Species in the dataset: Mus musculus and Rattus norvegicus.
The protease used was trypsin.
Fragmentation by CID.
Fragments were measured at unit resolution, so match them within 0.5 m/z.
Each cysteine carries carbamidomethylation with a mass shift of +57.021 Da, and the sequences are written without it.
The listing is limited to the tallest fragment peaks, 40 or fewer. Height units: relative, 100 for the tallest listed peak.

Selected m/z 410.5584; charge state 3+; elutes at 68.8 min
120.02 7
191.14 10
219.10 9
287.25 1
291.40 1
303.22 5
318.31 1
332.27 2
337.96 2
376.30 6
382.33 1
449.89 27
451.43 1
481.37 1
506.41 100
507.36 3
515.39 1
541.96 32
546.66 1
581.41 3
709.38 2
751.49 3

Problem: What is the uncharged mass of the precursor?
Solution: 1228.653 Da, obtained as 3 × (m/z − 1.00728).

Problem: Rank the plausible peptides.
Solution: FAIFGLYDKR
Confidence: 99%

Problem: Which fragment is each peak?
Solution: a2 = 191.14 | b2 = 219.10 | y2 = 303.22 | b3 = 332.27 | y6++ = 376.30 | y7++ = 449.89 | y8++ = 506.41 | y9++ = 541.96 | y4 = 581.41 | y6 = 751.49